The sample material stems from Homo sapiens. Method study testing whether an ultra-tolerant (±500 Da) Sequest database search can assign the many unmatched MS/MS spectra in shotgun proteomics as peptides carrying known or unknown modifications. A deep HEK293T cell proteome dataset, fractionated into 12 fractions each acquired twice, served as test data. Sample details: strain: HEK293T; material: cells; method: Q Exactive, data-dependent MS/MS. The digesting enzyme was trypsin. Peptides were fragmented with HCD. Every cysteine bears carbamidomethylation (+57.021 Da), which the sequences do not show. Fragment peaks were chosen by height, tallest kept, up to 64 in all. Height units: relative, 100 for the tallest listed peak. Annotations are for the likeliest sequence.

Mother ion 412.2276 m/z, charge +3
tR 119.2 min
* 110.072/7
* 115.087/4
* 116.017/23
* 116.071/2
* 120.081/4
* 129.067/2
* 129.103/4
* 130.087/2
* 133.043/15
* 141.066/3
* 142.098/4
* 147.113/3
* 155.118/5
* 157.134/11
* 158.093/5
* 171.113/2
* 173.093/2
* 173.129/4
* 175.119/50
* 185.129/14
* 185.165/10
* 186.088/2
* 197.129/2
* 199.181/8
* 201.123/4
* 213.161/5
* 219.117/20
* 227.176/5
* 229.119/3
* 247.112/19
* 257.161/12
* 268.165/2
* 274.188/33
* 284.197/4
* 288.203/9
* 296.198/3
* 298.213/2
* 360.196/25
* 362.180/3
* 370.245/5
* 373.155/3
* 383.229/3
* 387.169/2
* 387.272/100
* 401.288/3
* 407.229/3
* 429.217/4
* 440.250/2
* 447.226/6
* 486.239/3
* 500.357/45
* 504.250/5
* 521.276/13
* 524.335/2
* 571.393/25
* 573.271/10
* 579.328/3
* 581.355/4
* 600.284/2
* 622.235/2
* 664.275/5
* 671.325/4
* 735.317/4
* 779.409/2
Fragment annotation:
175.119  y1 +R
274.188  y2 +V
387.272  y3 +I
500.357  y4 +I
571.393  y5 +A
247.112  b2 +M[Oxidation]V
360.196  b3 +L
447.226  b4 +S
504.250  b5 +G
664.275  b6 +C
735.317  b7 +A
158.093  y1-NH3
257.161  y2-NH3
370.245  y3-NH3
296.198  b3-CH4SO
383.229  b4-CH4SO
429.217  b4-H2O
440.250  b5-CH4SO
486.239  b5-H2O
600.284  b6-CH4SO
219.117  a2
157.134  AI-CO internal
173.129  LS-CO internal
185.129  AI internal
185.165  VL-CO internal
199.181  II-CO internal
201.123  LS internal
213.161  VL internal
227.176  II internal
298.213  AII internal
133.043  immonium C(cam)
Best candidate: M[Oxidation]VLSGCAIIVR, 99%
Molecular formula: C52H95N15O15S2 | Calculated monoisotopic mass: 1233.6574 Da | Explained intensity: 76% | Bond coverage: 9 of 10 | From protein: Staphylococcal nuclease domain-containing protein 1 (SND1, Q7KZF4) | Residues: 26-36 | Precursor neutral mass: 1233.661 Da | Residues whose order the peaks leave open: M1-V2